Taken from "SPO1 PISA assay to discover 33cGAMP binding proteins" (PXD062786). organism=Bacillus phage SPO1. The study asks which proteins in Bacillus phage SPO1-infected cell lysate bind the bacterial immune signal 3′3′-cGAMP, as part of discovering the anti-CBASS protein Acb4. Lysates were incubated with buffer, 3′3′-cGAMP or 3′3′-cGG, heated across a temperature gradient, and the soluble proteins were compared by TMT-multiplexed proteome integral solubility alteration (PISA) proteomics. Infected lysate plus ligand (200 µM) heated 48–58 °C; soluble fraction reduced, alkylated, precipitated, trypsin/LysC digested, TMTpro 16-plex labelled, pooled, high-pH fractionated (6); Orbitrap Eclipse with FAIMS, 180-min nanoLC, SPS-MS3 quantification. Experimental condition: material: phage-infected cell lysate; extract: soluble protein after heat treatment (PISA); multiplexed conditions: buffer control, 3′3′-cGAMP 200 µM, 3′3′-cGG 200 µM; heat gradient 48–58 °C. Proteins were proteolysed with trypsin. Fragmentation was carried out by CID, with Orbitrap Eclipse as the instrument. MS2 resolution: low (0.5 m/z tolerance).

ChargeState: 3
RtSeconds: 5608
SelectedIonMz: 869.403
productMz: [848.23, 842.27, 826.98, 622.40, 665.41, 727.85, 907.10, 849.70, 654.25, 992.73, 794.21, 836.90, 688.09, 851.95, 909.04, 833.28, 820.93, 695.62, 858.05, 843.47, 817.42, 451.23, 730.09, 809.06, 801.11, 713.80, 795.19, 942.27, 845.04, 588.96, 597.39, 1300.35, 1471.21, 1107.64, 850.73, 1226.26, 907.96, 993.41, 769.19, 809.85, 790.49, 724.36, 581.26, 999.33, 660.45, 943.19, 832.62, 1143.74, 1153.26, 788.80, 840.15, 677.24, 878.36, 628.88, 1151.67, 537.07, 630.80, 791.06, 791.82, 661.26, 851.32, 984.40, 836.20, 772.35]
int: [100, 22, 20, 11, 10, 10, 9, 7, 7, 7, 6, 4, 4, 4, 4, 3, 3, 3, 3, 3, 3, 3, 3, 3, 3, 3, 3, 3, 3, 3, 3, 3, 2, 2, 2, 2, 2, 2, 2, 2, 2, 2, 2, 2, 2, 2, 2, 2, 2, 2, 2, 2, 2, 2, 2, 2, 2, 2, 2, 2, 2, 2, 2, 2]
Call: (tmtpro)-YM(ox)LVDGHGNFGSVDGDSAAAM(ox)R
How sure: 0.90
Next best: n/a
PTMs: a TMTpro tag on the N-terminus, oxidation on M2 and oxidation on M21 | Elemental formula: C103[13C]7H169N29[15N]2O38S2 | Monoisotopic mass: 2605.1862 Da | Matched intensity: 25% | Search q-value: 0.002 | Neutral mass: 2605.187 Da | Order not fixed by the main ion series: Y1-V4, H7-N9, G11-V13, G15-D16, S17-R22
Marked peaks: [(622.40, "y6"), (794.21, "y8 +GD"), (909.04, "y9 +D"), (832.62, "y17 2+"), (826.98, "b4"), (942.27, "b5 +D"), (999.33, "b6 +G"), (654.25, "b9 2+ +HGN"), (727.85, "b10 2+ +F"), (907.10, "b14 2+"), (992.73, "b16 2+ +GD"), (795.19, "y8 isotope"), (943.19, "b5 isotope")]